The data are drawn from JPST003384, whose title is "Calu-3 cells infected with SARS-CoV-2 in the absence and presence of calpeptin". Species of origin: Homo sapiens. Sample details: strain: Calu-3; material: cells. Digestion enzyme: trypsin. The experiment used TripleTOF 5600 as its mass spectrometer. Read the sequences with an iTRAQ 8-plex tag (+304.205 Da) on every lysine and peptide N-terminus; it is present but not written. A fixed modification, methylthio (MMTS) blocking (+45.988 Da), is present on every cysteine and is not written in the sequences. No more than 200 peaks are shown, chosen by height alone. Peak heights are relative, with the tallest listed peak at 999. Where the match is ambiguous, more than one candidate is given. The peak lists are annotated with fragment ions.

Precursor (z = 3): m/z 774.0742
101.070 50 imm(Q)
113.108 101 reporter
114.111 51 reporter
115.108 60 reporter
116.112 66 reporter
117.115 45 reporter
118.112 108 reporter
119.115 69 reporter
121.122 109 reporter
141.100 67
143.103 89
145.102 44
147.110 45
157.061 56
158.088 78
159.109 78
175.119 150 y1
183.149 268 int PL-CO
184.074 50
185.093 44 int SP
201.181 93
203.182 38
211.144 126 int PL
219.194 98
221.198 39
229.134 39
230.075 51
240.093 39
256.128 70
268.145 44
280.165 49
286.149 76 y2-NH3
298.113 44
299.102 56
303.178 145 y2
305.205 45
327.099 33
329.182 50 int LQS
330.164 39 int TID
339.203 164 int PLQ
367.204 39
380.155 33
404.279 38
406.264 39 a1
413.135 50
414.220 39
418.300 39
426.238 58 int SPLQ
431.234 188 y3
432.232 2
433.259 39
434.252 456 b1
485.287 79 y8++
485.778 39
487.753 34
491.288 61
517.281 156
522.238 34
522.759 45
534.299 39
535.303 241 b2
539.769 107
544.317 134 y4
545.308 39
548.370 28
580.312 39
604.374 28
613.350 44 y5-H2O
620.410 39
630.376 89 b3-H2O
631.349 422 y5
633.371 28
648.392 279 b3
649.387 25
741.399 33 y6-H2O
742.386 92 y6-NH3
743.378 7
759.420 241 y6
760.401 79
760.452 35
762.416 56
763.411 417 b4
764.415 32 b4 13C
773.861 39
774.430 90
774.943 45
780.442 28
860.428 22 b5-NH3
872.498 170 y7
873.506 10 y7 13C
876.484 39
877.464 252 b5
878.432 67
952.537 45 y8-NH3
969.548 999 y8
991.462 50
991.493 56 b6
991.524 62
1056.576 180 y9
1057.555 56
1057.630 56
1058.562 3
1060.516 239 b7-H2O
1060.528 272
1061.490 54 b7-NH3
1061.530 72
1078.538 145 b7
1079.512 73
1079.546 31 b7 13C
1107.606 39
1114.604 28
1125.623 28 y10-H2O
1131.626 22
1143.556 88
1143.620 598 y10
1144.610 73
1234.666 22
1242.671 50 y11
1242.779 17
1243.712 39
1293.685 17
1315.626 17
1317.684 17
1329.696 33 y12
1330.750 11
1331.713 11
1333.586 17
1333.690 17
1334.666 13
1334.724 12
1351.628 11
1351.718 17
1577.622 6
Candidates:
  ETIDNNSVSSPLQSLQQR	0.99
Modifications: only the fixed ones
Elemental formula: C89[13C]7H162N29[15N]O36
Precursor mass error: +1.5 ppm
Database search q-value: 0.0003
Source protein: Eukaryotic translation initiation factor 3 subunit E (EIF3E, P60228)
Measured neutral mass: 2319.201 Da
Residues whose order the peaks leave open: none